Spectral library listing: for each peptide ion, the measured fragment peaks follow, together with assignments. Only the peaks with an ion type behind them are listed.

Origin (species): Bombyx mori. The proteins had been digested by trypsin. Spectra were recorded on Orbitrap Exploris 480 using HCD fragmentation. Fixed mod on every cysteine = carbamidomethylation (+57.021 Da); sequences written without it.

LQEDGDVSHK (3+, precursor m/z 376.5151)
129.102 999 y(1)-H2O
130.087 568 y(1)-NH3
147.113 881 y(1)
242.151 84 b(2)
284.173 162 y(2)
371.206 248 y(3)
470.274 116 y(4)
642.327 80 y(6)
Estimated probability: 99%

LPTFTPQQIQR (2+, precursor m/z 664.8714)
171.113 141 int PT-CO
175.120 261 y(1)
181.097 106 int PT-H2O
183.150 175 a(2)
199.108 196 int PT
211.145 163 b(2)
221.129 84 int TF-CO
249.124 82 int TF
294.182 58 b(3)-H2O
312.193 75 b(3)
328.165 105 int PTF-H2O
346.176 87 int PTF
385.222 95 y(6)^2
447.226 93 int PTFT
544.322 52 y(4)
550.797 48 y(9)-H2O^2
599.325 53 y(10)-H2O^2
608.331 138 y(10)^2
672.378 59 y(5)
752.411 43 y(6)-NH3
769.434 999 y(6)
870.482 401 y(7)
1017.551 401 y(8)
1118.599 509 y(9)
1215.650 99 y(10)
Estimated probability: 99%

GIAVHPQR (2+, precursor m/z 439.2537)
101.071 36 immonium Q
110.072 507 immonium H
112.087 39 immonium R-NH3
143.118 999 a(2)
158.093 39 y(1)-NH3
171.113 493 b(2)
175.120 314 y(1)
226.119 43 int PQ
235.119 31 int HP
237.136 84 int VH
242.151 474 b(3)
269.149 380 y(4)^2
285.168 49 y(2)-H2O
303.179 51 y(2)
308.173 108 int AVH
318.683 58 y(5)^2
354.202 196 y(6)^2
383.205 109 y(3)-NH3
400.232 937 y(3)
450.283 72 a(5)
478.280 57 b(5)
519.281 47 y(4)-H2O
520.265 42 y(4)-NH3
537.291 676 y(4)
636.360 261 y(5)
690.373 47 y(6)-NH3
707.397 652 y(6)
Estimated probability: 99%

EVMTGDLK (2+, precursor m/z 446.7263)
102.055 244 a(1)
104.053 999 immonium M
129.103 739 y(1)-H2O
130.087 376 y(1)-NH3
147.113 706 y(1)
201.124 800 a(2)
211.107 111 b(2)-H2O
229.120 182 b(2)
242.188 67 y(2)-H2O
260.197 629 y(2)
274.103 243 int TGD
375.225 97 y(3)
387.191 65 int TGDL
405.144 146 int MTGD
432.246 314 y(4)
533.295 757 y(5)
646.323 67 y(6)-H2O
664.334 542 y(6)
Estimated probability: 99%

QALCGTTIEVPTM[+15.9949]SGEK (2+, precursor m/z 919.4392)
172.109 141 a(2)
182.093 109 b(2)-H2O
200.104 274 b(2)
295.177 57 b(3)-H2O
296.161 126 b(3)-NH3
301.098 50 int CGT-H2O
313.188 334 b(3)
319.108 53 int CGT
333.181 45 y(3)
420.213 92 y(4)
567.253 46 y(5)
619.240 60 int PTM[+15.9949]SGE
701.349 457 y(7)-CH4SO
747.341 70 y(7)-H2O
765.347 999 y(7)
800.417 114 y(8)-CH4SO
855.415 115 y(16)^2
864.416 227 y(8)
910.436 168 p-H2O^2
929.463 132 y(9)-CH4SO
956.459 86 b(9)-H2O
993.459 282 y(9)
1042.539 91 y(10)-CH4SO
1055.526 65 b(10)-H2O
1106.543 178 y(10)
1143.598 96 y(11)-CH4SO
1207.590 205 y(11)
1308.641 66 y(12)
1365.664 194 y(13)
1461.690 96 y(14)-CH4SO
1525.696 122 y(14)
Estimated probability: 99%